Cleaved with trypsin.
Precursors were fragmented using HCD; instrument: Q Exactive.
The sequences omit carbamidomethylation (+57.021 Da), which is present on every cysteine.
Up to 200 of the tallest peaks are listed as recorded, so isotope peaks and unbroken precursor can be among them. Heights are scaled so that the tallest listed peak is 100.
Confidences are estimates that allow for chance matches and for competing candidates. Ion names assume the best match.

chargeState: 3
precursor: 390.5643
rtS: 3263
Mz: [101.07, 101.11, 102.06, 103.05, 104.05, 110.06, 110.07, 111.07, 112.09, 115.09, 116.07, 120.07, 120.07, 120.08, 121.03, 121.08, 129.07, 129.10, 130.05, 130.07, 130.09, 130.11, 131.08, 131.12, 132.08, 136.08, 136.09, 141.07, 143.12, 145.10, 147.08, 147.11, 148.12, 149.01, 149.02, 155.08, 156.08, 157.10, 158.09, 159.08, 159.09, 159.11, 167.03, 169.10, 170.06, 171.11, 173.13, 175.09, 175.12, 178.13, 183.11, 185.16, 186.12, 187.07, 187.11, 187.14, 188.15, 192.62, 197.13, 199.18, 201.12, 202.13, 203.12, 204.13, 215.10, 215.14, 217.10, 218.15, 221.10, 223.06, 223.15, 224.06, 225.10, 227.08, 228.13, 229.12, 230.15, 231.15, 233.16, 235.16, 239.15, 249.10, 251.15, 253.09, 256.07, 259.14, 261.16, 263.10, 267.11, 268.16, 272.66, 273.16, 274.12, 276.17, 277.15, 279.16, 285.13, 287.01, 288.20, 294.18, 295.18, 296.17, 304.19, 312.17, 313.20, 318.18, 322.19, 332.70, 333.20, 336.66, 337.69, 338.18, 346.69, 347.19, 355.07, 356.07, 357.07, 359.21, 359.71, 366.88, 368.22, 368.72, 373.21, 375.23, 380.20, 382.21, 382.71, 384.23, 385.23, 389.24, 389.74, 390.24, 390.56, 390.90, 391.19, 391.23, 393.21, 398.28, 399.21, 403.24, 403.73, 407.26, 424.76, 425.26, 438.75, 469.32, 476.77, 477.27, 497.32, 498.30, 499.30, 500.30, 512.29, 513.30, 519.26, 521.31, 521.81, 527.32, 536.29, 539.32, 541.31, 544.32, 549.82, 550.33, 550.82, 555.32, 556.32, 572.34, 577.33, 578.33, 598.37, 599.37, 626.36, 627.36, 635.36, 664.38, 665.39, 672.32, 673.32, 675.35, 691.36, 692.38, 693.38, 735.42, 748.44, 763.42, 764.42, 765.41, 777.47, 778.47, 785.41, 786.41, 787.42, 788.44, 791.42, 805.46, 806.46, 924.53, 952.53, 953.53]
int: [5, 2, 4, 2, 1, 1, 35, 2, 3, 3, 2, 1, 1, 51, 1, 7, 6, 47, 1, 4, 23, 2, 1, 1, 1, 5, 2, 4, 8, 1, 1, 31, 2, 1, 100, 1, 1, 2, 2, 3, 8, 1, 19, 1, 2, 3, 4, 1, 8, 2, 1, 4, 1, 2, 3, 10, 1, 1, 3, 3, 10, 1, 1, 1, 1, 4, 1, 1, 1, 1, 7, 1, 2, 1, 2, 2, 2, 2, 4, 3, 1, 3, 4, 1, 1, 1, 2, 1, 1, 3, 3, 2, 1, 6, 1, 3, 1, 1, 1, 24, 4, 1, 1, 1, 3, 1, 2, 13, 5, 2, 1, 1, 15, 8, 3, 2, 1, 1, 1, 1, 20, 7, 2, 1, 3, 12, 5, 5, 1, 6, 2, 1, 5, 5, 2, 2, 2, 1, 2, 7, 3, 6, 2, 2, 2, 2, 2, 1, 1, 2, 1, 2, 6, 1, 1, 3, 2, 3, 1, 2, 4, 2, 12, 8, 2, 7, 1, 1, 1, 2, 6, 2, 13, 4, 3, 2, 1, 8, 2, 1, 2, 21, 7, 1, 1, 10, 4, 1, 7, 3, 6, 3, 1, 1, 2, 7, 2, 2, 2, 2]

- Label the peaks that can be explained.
  147.11 y1, 294.18 y2, 407.26 y3, 204.13 y3(2+), 544.32 y4, 272.66 y4(2+), 521.31 y8(2+), 549.82 y9(2+), 366.88 y9(3+), 129.07 b2, 228.13 b3, 384.23 b4, 192.62 b4(2+), 497.32 b5, 626.36 b6, 763.42 b7, 382.21 b7(2+), 438.75 b8(2+), 512.29 b9(2+), 129.10 y1-18, 130.09 y1-17, 276.17 y2-18, 277.15 y2-17, 924.53 y7-18, 541.31 y9-17(2+), 373.21 b7-18(2+), 101.07 a2, 469.32 a5, 598.37 a6, 735.42 a7, 390.56 precursor(3+), 313.20 internal GVR, 498.30 internal VRLE, 536.29 internal RLEH, 101.11 Imm-K, 102.06 Imm-E, 110.07 Imm-H, 112.09 Imm-R-17, 120.08 Imm-F, 111.07 Imm-H iso1, 121.08 Imm-F iso1, 148.12 y1 iso1, 273.16 y4(2+) iso1, 295.18 y2 iso1, 382.71 b7(2+) iso1, 390.90 precursor(3+) iso1, 391.23 precursor(3+) iso2, 521.81 y8(2+) iso1, 550.33 y9(2+) iso1, 550.82 y9(2+) iso2, 599.37 a6 iso1, 627.36 b6 iso1, 764.42 b7 iso1

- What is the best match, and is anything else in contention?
  AGVRLEHIFK - 99%